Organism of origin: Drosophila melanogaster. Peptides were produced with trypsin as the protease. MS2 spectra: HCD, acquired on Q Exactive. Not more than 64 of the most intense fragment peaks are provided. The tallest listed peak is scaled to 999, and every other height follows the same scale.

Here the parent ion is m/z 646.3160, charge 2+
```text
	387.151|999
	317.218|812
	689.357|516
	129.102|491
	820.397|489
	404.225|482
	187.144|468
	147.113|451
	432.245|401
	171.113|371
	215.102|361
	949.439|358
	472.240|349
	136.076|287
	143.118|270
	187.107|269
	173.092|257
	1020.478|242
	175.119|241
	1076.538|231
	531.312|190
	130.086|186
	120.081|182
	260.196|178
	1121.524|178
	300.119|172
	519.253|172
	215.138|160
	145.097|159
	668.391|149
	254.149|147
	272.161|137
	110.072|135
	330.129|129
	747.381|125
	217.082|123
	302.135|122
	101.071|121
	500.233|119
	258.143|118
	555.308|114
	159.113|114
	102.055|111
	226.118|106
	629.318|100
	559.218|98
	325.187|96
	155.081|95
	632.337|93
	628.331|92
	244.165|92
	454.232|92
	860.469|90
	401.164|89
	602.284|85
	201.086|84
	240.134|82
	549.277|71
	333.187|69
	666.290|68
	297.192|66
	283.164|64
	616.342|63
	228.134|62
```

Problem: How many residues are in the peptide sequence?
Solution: 13 residues long.

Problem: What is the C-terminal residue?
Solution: Arginine [R].

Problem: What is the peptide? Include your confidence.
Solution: VATAEMGLDAGTR
Estimated probability: 0.90

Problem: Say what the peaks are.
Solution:
- Imm-E, 102.055
- a2, 143.118
- b2, 171.113
- y1, 175.119
- a3, 244.165
- b3-18, 254.149
- b3, 272.161
- int TAE, 302.135
- b4-18, 325.187
- y3, 333.187
- y4, 404.225
- b5-18, 454.232
- b5, 472.240
- y5, 519.253
- y6, 632.337
- y7, 689.357
- y8, 820.397
- y9, 949.439
- y10, 1020.478
- y11, 1121.524

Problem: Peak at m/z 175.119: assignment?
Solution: What appears at m/z 175.119 is y1, namely the last residue (R), charge 1+.

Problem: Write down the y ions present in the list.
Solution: y1, y3, y4, y5, y6, y7, y8, y9, y10 and y11.